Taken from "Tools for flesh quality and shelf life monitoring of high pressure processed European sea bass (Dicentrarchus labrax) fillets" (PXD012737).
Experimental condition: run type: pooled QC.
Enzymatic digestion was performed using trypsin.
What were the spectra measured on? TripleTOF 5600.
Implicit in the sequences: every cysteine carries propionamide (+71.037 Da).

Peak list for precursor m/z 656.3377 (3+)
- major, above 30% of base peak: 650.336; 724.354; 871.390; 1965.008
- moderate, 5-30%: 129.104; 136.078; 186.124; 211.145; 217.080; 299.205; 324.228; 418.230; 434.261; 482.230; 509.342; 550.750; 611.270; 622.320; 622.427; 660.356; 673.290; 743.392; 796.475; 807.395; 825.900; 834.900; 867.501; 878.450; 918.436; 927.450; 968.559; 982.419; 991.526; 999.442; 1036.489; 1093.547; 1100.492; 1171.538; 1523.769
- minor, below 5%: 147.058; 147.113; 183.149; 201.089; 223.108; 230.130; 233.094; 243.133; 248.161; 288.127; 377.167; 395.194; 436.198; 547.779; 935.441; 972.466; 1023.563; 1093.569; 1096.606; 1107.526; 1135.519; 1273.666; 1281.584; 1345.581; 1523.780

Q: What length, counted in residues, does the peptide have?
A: Peptide length = 17 residues.

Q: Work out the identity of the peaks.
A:
147.113  y1
248.161  y2
395.194  y3
482.230  y4
611.270  y5
724.354  y6
871.390  y7
436.198  y7++
999.442  y8
1100.492  y9
550.750  y9++
1171.538  y10
1345.581  y11
673.290  y11++
834.900  y14++
927.450  y16++
299.205  b3
509.342  b5
622.427  b6
796.475  b7
867.501  b8
434.261  b8++
968.559  b9
1096.606  b10
622.320  b11++
743.392  b13++
129.104  y1-H2O
418.230  y4-CH4SO
660.356  y6-CH4SO
807.395  y7-CH4SO
982.419  y8-NH3
1036.489  y9-CH4SO
1107.526  y10-CH4SO
1281.584  y11-CH4SO
825.900  y14-H2O++
650.336  precursor-H2O+++
183.149  int(PI-CO)
186.124  int(GK)
211.145  int(PI)
217.080  int(ES)
243.133  int(LE)
324.228  int(PII)

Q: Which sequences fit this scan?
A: {"IGKPIICATQM[+15.9949]LESM[+15.9949]TK": "confident, 99%"}

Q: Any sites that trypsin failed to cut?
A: Missed sites: 0.

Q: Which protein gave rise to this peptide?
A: Pyruvate kinase (A0A8C4F980), residues 336 to 352; the same sequence is also encoded elsewhere (other genes: 8).